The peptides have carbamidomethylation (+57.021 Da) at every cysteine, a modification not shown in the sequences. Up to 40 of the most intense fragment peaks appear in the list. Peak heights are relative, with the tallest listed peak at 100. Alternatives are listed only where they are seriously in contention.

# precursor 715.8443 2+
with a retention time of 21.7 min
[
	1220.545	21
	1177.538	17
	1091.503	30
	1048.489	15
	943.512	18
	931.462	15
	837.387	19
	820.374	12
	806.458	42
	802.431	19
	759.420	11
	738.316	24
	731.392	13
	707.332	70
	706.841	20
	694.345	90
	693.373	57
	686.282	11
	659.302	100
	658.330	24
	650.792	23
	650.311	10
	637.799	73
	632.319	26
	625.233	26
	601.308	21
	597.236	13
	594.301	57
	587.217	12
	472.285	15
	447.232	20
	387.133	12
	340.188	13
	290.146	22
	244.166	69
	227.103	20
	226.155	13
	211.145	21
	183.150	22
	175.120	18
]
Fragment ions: y2 +PK at 244.166 | y4 +GK[Carbamyl] at 472.285 | y5 +C at 632.319 | y6 +V at 731.392 | y7 +A at 802.431 | y8 +E at 931.462 | y9 +C at 1091.503 | y10 +E at 1220.545 | y11^2 +P at 659.302 | b2 +LP at 211.145 | b3 +E at 340.188 | y2-H2O at 226.155 | y11-NH3^2 at 650.792 | a2 at 183.150 | parent-H2O^2 at 706.841 | parent-NH3^2 at 707.332 | internal PE at 227.103 | internal PEC at 387.133 | internal PECEA at 587.217 | internal PECEAV at 686.282
Leading candidate: LPECEAVCGK[Carbamyl]PK
Certainty: 90%
Mods: carbamylation on K10; Molecular formula: C59H99N17O20S2; Monoisotopic mass: 1429.6694 Da; Precursor mass error: +3.3 ppm; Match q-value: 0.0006; Order taken from the database: G9-K10, P11-K12

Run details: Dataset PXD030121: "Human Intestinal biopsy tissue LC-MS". Species: Homo sapiens. The proteins were cleaved with trypsin. Acquisition: HCD on Orbitrap Exploris 480.